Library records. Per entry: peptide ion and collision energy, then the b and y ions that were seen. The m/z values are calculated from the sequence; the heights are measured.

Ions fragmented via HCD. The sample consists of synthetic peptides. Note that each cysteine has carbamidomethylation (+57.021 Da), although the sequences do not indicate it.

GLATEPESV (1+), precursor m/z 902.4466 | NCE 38
[118.0863, 22.7] "y1"
[171.1128, 90.4] "b2"
[205.1183, 46.0] "y2"
[242.1499, 32.6] "b3"
[334.1609, 11.7] "y3"
[343.1976, 13.0] "b4"
[431.2137, 100.0] "y4"

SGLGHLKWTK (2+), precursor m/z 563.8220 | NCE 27
[147.1128, 100.0] "y1"
[248.1605, 45.4] "y2"
[406.7425, 14.8] "y6^2"
[434.2398, 37.5] "y3"
[435.2532, 64.0] "y7^2"
[452.2252, 27.4] "b5"
[490.7693, 34.0] "b9^2"
[491.7953, 38.3] "y8^2"
[520.3060, 28.1] "y9^2"
[562.3348, 27.1] "y4"
[565.3093, 47.3] "b6"
[675.4188, 32.5] "y5"
[693.4042, 32.7] "b7"
[812.4777, 32.3] "y6"
[869.4992, 54.4] "y7"
[879.4835, 18.7] "b8"
[980.5312, 47.5] "b9"

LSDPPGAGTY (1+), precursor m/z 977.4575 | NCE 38
[182.0812, 8.2] "y1"
[201.1234, 1.9] "b2"
[316.1503, 9.3] "b3"
[340.1503, 5.7] "y3"
[411.1874, 1.4] "y4"
[413.2031, 5.9] "b4"
[468.2089, 4.1] "y5"
[510.2558, 2.2] "b5"
[565.2617, 88.6] "y6"
[567.2773, 2.9] "b6"
[638.3144, 10.6] "b7"
[662.3144, 100.0] "y7"
[695.3359, 3.3] "b8"
[796.3835, 1.5] "b9"

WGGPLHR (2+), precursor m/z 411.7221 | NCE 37
[175.1190, 74.6] "y1"
[244.1080, 5.7] "b2"
[261.6610, 12.0] "y4^2"
[312.1779, 24.6] "y2"
[425.2619, 12.5] "y3"
[522.3147, 23.7] "y4"
[579.3362, 31.9] "y5"
[636.3576, 100.0] "y6"

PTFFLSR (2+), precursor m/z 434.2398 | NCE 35
[175.1190, 16.8] "y1"
[199.1077, 26.0] "b2"
[261.6554, 0.5] "y4^2"
[262.1510, 8.1] "y2"
[335.1896, 0.3] "y5^2"
[346.1761, 3.2] "b3"
[375.2350, 19.1] "y3"
[493.2445, 0.7] "b4"
[522.3035, 49.7] "y4"
[669.3719, 99.0] "y5"
[770.4196, 100.0] "y6"

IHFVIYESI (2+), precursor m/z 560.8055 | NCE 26
[132.1019, 57.0] "y1"
[219.1339, 100.0] "y2"
[251.1503, 12.4] "b2"
[398.2187, 20.7] "b3"
[497.2871, 36.7] "b4"
[610.3712, 40.2] "b5"
[773.4344, 32.0] "b6"
[902.4771, 69.3] "b7"
[989.5091, 30.2] "b8"

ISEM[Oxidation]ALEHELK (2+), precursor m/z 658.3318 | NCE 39
[147.1128, 69.1] "y1"
[201.1234, 34.5] "b2"
[260.1969, 54.3] "y2"
[330.1660, 4.6] "b3"
[384.7162, 3.3] "y6^2"
[389.2395, 27.2] "y3"
[477.2014, 3.0] "b4"
[493.7524, 12.4] "y8^2"
[526.2984, 100.0] "y4"
[548.2385, 9.0] "b5"
[601.7897, 3.1] "y10^2"
[655.3409, 53.8] "y5"
[768.4250, 47.1] "y6"
[839.4622, 64.1] "y7"
[986.4976, 14.8] "y8"
[1056.4667, 2.9] "b9"
[1202.5721, 8.1] "y10"

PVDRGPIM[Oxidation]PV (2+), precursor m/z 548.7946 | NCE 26
[118.0863, 0.9] "y1"
[197.1284, 4.6] "b2"
[215.1390, 94.2] "y2"
[311.6690, 0.6] "b6^2"
[312.1554, 1.4] "b3"
[362.1744, 11.4] "y3"
[368.2110, 7.7] "b7^2"
[441.7287, 53.6] "b8^2"
[468.2565, 2.3] "b4"
[490.2551, 5.4] "b9^2"
[525.2780, 1.7] "b5"
[572.3112, 1.0] "y5"
[622.3307, 1.0] "b6"
[629.3327, 0.6] "y6"
[735.4148, 23.8] "b7"
[882.4502, 100.0] "b8"
[900.4608, 10.2] "y8"
[999.5292, 3.9] "y9"

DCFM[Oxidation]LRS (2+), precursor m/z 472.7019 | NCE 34
[106.0499, 11.9] "y1"
[261.6389, 1.4] "y4^2"
[262.1510, 30.1] "y2"
[276.0649, 61.9] "b2"
[335.1731, 8.2] "y5^2"
[375.2350, 46.0] "y3"
[415.1884, 14.1] "y6^2"
[420.1806, 1.3] "b6^2"
[423.1333, 8.1] "b3"
[522.2704, 62.8] "y4"
[570.1687, 2.5] "b4"
[669.3389, 100.0] "y5"
[829.3695, 1.2] "y6"
[839.3539, 11.0] "b6"

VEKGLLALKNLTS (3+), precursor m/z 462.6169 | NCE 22
[106.0499, 86.1] "y1"
[207.0975, 23.5] "y2"
[229.1183, 16.8] "b2"
[320.1816, 4.7] "y3"
[320.7050, 17.5] "b6^2"
[338.2054, 10.2] "y6^2"
[356.2236, 23.4] "b7^2"
[357.2133, 14.7] "b3"
[373.7240, 5.2] "y7^2"
[412.7657, 5.1] "b8^2"
[414.2347, 2.5] "b4"
[476.8131, 2.5] "b9^2"
[527.3188, 22.9] "b5"
[533.8346, 16.4] "b10^2"
[562.3195, 28.1] "y5"
[579.3663, 10.0] "y11^2"
[590.3766, 100.0] "b11^2"
[640.4028, 33.1] "b6"
[640.9005, 90.1] "b12^2"
[643.8876, 15.5] "y12^2"
[675.4036, 31.6] "y6"
[711.4399, 36.9] "b7"
[746.4407, 25.9] "y7"
[824.5240, 21.0] "b8"
[952.6190, 4.7] "b9"

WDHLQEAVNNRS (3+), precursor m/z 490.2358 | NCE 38
[106.0499, 5.9] "y1"
[245.6221, 0.4] "y4^2"
[262.1510, 3.8] "y2"
[276.6319, 6.2] "b4^2"
[295.1562, 0.9] "y5^2"
[302.1135, 0.6] "b2"
[340.6612, 1.7] "b5^2"
[376.1939, 15.3] "y3"
[405.1825, 2.1] "b6^2"
[439.1725, 24.3] "b3"
[440.7010, 0.6] "b7^2"
[490.2352, 100.0] "b8^2"
[490.2368, 100.0] "y4"
[552.2565, 11.4] "b4"
[584.2969, 0.6] "y10^2"
[589.3052, 42.5] "y5"
[660.3423, 16.2] "y6"
[680.3151, 7.4] "b5"
[789.3849, 8.1] "y7"
[809.3577, 8.6] "b6"
[880.3948, 3.9] "b7"
[917.4435, 3.1] "y8"
[1030.5276, 2.2] "y9"

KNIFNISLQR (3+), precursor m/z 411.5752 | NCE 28
[175.1190, 10.1] "y1"
[208.6344, 3.8] "y3^2"
[243.1452, 1.2] "b2"
[252.1505, 3.4] "y4^2"
[252.1525, 3.4] "b4^2"
[303.1775, 18.5] "y2"
[308.6925, 1.6] "y5^2"
[309.1739, 2.2] "b5^2"
[356.2292, 13.2] "b3"
[409.2320, 2.2] "b7^2"
[416.2616, 45.2] "y3"
[503.2936, 100.0] "y4"
[503.2976, 100.0] "b4"
[616.3777, 7.4] "y5"
[617.3406, 29.1] "b5"
[730.4206, 7.8] "y6"
[730.4246, 7.8] "b6"
[817.4567, 1.1] "b7"

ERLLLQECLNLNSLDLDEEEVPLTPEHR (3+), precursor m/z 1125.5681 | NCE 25
[175.1190, 5.5] "y1"
[286.1510, 2.4] "b2"
[312.1779, 6.4] "y2"
[425.2325, 12.5] "y7^2"
[474.7667, 2.7] "y8^2"
[512.3191, 3.3] "b4"
[538.2732, 32.6] "y4"
[539.2880, 8.3] "y9^2"
[625.4032, 7.0] "b5"
[639.3209, 13.2] "y5"
[691.8766, 2.7] "b11^2"
[753.4617, 6.2] "b6"
[782.3861, 5.1] "y13^2"
[792.4141, 3.5] "b13^2"
[849.4577, 100.0] "y7"
[882.5043, 7.1] "b7"
[906.4697, 7.2] "b15^2"
[939.9576, 2.5] "y16^2"
[948.5261, 11.0] "y8"
[1020.5251, 5.7] "b17^2"
[1042.5350, 4.0] "b8"
[1077.5687, 10.3] "y9"
[1085.0464, 3.0] "b18^2"
[1149.5677, 4.7] "b19^2"
[1155.6190, 8.2] "b9"
[1206.6113, 8.8] "y10"
[1214.0890, 7.6] "b20^2"
[1263.6233, 4.8] "b21^2"
[1269.6620, 3.9] "b10"
[1335.6539, 4.6] "y11"
[1382.7461, 6.3] "b11"
[1450.6809, 7.8] "y12"
[1496.7889, 6.1] "b12"
[1678.7919, 3.1] "y14"
[1696.9050, 3.1] "b14"
[1811.9320, 2.2] "b15"